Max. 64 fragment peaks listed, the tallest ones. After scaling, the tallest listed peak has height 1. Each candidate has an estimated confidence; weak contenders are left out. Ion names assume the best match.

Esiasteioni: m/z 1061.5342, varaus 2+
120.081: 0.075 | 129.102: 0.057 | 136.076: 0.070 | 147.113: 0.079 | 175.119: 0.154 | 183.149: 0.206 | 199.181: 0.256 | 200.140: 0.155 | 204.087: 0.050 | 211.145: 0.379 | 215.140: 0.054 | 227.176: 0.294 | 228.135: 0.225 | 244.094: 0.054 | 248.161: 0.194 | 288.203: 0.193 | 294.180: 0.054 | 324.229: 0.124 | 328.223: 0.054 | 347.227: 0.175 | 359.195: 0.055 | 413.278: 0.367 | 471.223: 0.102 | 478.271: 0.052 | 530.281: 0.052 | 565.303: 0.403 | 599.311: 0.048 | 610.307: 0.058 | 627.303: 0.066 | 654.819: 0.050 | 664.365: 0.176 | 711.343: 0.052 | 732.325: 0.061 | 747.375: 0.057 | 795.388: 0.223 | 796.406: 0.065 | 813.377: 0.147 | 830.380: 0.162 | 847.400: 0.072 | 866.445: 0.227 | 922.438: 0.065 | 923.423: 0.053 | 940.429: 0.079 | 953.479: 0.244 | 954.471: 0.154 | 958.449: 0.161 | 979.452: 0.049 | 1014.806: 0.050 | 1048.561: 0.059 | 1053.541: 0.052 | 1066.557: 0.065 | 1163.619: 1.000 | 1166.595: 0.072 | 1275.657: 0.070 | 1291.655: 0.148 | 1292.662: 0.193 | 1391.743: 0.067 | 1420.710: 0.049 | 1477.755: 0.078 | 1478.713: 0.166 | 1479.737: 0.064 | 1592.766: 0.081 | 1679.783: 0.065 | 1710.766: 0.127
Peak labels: 129.102 is y(1)-H2O; 147.113 is y(1); 183.149 is int(PL-CO); 199.181 is a(2); 211.145 is int(PL); 215.140 is int(LT); 227.176 is b(2); 248.161 is y(2); 328.223 is b(3); 347.227 is y(3); 478.271 is y(4); 530.281 is b(5); 565.303 is y(5); 627.303 is b(6)-NH3; 664.365 is y(6); 796.406 is y(15) 2+; 813.377 is b(8)-NH3; 830.380 is b(8); 866.445 is y(8); 940.429 is b(9)-H2O; 953.479 is y(9); 958.449 is b(9); 1048.561 is y(10)-H2O; 1066.557 is y(10); 1163.619 is y(11); 1291.655 is y(12); 1292.662 is y(12) isotope; 1420.710 is y(13); 1477.755 is y(14)
Putative peptide: ILTDSNGEQPLSAMVSMVTK with an M+1 precursor (prob. 85%) / another sequence or form (prob. 15%)
Elemental formula: C89H153N23O32S2; Calculated mass: 2120.0493 Da; Bonds covered: 16 of 19; Residues the ladder does not order: D4-S5, A13-M14

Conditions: Taxonomy: Homo sapiens. Sample conditions: material: colorectal tissue, microdissected cells (FFPE); clinical group: adenoma. Frag. method: HCD.